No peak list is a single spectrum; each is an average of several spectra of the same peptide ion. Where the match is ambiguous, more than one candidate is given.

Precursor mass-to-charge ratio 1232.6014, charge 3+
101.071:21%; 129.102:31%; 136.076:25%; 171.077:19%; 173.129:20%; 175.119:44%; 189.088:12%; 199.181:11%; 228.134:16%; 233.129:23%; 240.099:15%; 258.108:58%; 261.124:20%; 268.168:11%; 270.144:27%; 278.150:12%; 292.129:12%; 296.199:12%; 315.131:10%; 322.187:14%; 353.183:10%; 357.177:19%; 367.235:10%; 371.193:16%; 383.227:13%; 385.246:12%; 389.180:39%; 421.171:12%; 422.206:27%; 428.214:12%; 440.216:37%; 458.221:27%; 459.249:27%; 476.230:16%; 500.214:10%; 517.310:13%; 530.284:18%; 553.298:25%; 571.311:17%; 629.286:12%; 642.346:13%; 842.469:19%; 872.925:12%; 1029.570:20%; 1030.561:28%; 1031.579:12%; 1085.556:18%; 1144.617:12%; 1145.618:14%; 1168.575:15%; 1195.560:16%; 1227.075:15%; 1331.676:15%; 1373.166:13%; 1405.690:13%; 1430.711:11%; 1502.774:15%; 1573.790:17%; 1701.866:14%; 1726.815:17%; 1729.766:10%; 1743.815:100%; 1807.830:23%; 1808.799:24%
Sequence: TSSLSILAIAGVEPYQEKPGEEYM[Oxidation]N[Deamidated]EAQLAHFR 85%
Mods: oxidation on M24 and deamidation on N25
Chemical formula: C163H251N41O55S
Calculated mass: 3694.7825 Da
Matched intensity: 37%
Bond coverage: 8 of 32
Organism: Escherichia coli
Order not shown by the fragments: T1-S2, S3-S5, I6-K18, P19-E26, A27-L29
Assignments: 101.071 -> immonium Q | 136.076 -> immonium Y | 171.077 -> b2-H2O | 175.119 -> y1 | 189.088 -> b2 | 228.134 -> int AGV | 258.108 -> b3-H2O | 322.187 -> y2 | 357.177 -> int AGVE | 371.193 -> b4-H2O | 385.246 -> int SILA | 389.180 -> int PYQ | 421.171 -> int YQE | 458.221 -> b5-H2O | 459.249 -> y3 | 476.230 -> b5 | 530.284 -> y4 | 571.311 -> b6-H2O | 842.469 -> y7 | 1701.866 -> y30-H2O(2+) | 1808.799 -> y15

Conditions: Taxon: Escherichia coli. The experiment used HCD for fragmentation.